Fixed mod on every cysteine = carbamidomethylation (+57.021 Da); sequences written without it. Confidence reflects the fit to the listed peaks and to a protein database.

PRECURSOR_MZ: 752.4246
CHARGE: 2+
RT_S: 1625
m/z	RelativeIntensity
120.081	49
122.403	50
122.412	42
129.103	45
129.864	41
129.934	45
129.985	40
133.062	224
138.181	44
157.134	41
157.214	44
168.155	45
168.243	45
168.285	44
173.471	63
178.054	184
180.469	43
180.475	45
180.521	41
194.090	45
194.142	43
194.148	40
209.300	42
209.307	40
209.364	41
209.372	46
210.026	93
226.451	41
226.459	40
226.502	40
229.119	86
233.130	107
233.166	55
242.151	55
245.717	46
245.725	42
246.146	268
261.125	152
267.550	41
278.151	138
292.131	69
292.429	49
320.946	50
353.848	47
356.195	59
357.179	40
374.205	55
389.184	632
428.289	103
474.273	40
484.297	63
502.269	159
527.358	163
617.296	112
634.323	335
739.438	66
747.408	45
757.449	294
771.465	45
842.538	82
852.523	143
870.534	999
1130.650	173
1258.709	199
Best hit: KSIVVTEIPYQLN
Reliability: 99%
Mods: none | Mass error: +0.1 ppm | Intensity explained: 70% | Backbone bonds with an ion: 8 of 12 | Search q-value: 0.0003 | Observed mass: 1502.835 Da | Cleavage: one end was not made by the enzyme | Stretches of unproven order: K1-V4, T6-E7
Peak identities: 133.062 -> y1, 246.146 -> y2, 374.205 -> y3, 634.323 -> y5, 747.408 -> y6, 428.289 -> b4, 527.358 -> b5, 757.449 -> b7, 870.534 -> b8, 484.297 -> b9++, 1130.650 -> b10, 1258.709 -> b11, 229.119 -> y2-NH3, 356.195 -> y3-H2O, 357.179 -> y3-NH3, 617.296 -> y5-NH3, 739.438 -> b7-H2O, 852.523 -> b8-H2O, 842.538 -> a8, 233.130 -> PY-CO internal, 242.151 -> QL internal, 261.125 -> PY internal, 292.131 -> YQ internal, 389.184 -> PYQ internal, 502.269 -> IPYQ internal

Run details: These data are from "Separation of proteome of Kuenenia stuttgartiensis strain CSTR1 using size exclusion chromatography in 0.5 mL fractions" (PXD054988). Material from Candidatus Kuenenia stuttgartensis was analysed. Sample details: run type: fraction series; strain: CSTR1; material: cell extract; extract: size exclusion fraction F4 (0.5 mL); fraction: F4. The proteins had been digested by trypsin. Precursors were fragmented using HCD; instrument: Orbitrap Fusion.